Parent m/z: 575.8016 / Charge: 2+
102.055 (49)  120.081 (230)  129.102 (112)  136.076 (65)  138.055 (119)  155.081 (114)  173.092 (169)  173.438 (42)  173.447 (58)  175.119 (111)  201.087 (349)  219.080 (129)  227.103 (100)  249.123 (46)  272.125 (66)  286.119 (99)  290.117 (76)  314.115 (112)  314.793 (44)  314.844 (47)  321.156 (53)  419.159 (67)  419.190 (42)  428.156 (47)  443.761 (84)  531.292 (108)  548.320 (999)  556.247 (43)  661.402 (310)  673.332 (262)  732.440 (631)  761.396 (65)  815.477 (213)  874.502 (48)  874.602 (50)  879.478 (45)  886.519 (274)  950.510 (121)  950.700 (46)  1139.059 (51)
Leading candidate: AEAM[+15.9949]ALPLYR
Assignment confidence: 99%
Formula: C51H83N13O15S
Cleavages seen: 6 of 9
Source protein: Diphthine--ammonia ligase (DPH6, Q7L8W6)
Position in protein: 62-71
Organism: Homo sapiens
Neutral mass: 1149.589 Da
Residues the ladder does not order: A1-E2, P7-Y9
Peaks accounted for:
- 102.055: imm(E)
- 136.076: imm(Y)
- 173.092: a2
- 175.119: y1
- 201.087: b2
- 219.080: AM[+15.9949] internal
- 272.125: b3
- 290.117: AM[+15.9949]A internal
- 321.156: y2-NH3
- 419.159: b4
- 531.292: y4-NH3
- 548.320: y4
- 661.402: y5
- 732.440: y6
- 815.477: y7-CH4SO
- 879.478: y7
- 886.519: y8-CH4SO
- 950.510: y8

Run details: This sample is of Homo sapiens origin. Enzyme: none (no digestion step). The experiment used Orbitrap Fusion as its mass spectrometer.